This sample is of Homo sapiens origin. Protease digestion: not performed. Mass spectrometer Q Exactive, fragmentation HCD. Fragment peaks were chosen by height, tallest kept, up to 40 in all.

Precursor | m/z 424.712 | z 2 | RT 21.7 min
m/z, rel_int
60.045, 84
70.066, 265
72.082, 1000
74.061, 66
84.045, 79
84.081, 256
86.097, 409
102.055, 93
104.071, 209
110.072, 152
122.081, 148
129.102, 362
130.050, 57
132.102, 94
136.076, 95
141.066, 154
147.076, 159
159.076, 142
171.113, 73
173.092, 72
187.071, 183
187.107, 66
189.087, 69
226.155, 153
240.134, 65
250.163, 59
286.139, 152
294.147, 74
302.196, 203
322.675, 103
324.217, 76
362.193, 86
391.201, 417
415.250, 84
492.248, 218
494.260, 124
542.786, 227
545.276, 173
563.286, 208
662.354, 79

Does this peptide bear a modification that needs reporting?
Yes, it is modified: oxidation on M8.

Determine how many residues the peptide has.
8 residues long.

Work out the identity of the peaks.
294.147 [y2], 391.201 [y3], 492.248 [y4], 563.286 [y5], 662.354 [y6], 187.071 [b2], 286.139 [b3], 102.055 [y1-CH4SO], 545.276 [y5-H2O], 322.675 [y6-H2O^2+], 159.076 [a2], 171.113 [int(VA)], 173.092 [int(AT)], 226.155 [int(PK)], 70.066 [Imm-P], 72.082 [Imm-V], 74.061 [Imm-T], 84.081 [Imm-K-NH3]

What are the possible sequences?
ADVATPKM[+15.9949]
How sure: almost certain

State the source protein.
Protein ELYS (AHCTF1, Q8WYP5), residues 1760 to 1767.

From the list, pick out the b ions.
b2 and b3.